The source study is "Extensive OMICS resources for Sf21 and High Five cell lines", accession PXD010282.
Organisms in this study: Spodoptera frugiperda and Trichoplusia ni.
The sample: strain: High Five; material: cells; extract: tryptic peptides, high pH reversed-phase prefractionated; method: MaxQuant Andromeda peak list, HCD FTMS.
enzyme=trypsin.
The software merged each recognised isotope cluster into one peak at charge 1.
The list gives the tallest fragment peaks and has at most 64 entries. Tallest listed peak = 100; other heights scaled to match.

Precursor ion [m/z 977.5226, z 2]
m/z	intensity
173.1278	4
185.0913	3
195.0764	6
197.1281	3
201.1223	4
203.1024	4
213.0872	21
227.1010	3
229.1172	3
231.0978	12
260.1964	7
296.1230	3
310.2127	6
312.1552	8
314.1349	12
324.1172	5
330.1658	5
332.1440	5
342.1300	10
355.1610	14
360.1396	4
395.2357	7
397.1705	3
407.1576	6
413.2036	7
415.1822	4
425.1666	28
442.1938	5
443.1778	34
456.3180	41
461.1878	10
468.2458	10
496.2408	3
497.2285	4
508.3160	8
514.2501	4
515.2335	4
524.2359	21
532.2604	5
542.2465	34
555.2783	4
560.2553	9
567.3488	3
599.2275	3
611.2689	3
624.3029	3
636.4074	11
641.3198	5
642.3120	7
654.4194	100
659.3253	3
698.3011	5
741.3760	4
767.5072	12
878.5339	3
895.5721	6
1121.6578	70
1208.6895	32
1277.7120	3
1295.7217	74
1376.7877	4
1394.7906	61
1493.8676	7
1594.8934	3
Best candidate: ETETVVSSPEQIPTPVLK
Match probability: 0.99
Chemical formula: C86H144N20O31
Calculated mass: 1953.0306 Da
Mass error: +0.0 ppm
Matched intensity: 82%
Cleavages seen: 11 of 17
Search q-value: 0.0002
Taxon: Trichoplusia ni
Order not fixed by the main ion series: E1-T2, P9-Q11, P13-T14, P15-V16, L17-K18
Annotated peaks: 173.13 -> int(TV-CO) | 185.09 -> int(SP) | 197.13 -> int(PV) | 201.12 -> int(TV) | 203.10 -> a2 | 213.09 -> b2-H2O | 227.10 -> int(PE) | 231.10 -> b2 | 260.20 -> y2 | 296.12 -> int(SPE-H2O) | 310.21 -> int(PVL) | 312.16 -> int(ETV-H2O) | 314.13 -> int(SPE) | 330.17 -> int(ETV) | 332.14 -> a3 | 342.13 -> b3-H2O | 355.16 -> int(PEQ) | 360.14 -> b3 | 442.19 -> int(SPEQ) | 443.18 -> b4-H2O | 456.32 -> y4 | 461.19 -> b4 | 468.25 -> int(PEQI) | 508.32 -> int(PTPVL) | 532.26 -> a5 | 542.25 -> b5-H2O | 560.26 -> b5 | 636.41 -> y6-H2O | 641.32 -> b6-H2O | 654.42 -> y6 | 659.33 -> b6 | 767.51 -> y7 | 878.53 -> y8-NH3 | 1121.66 -> y10 | 1208.69 -> y11 | 1277.71 -> y12-H2O | 1295.72 -> y12 | 1376.79 -> y13-H2O | 1394.79 -> y13 | 1493.87 -> y14 | 1594.89 -> y15